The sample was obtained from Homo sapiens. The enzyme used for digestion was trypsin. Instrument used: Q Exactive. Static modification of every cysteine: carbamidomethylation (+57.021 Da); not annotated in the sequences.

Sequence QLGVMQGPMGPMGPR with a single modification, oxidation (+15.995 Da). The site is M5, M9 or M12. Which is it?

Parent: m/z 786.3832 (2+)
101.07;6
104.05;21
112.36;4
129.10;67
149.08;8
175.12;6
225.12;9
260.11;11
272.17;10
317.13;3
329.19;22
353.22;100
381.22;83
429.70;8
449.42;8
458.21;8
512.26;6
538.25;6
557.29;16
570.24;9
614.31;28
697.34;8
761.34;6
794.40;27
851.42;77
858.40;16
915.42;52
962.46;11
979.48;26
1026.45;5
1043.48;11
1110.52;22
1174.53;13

With the modification at M9, the peptide reads QLGVMQGPM(+15.99)GPMGPR. Ion evidence (y5 at 557.29 and y6 at 614.31) fits M9, not M12. M9 accounts for y8 at 858.40, y9 at 915.42 and y10 at 1043.48, which M5 cannot do.

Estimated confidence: 85%
Other possibilities: QLGVMQGP(+15.99)MGPMGPR, 10%
Annotation (first sequence):
  101.07 a1
  104.05 immonium M
  175.12 y1
  225.12 b2-NH3
  260.11 MQ internal
  272.17 y2
  317.13 MQG internal
  329.19 y3
  381.22 b4-NH3
  429.70 y8++
  458.21 y9++
  512.26 b5-NH3
  557.29 y5
  614.31 y6
  697.34 b7-NH3
  761.34 y7
  794.40 y8-CH4SO
  851.42 y9-CH4SO
  858.40 y8
  915.42 y9
  979.48 y10-CH4SO
  1026.45 y10-NH3
  1043.48 y10
  1110.52 y11-CH4SO
  1174.53 y11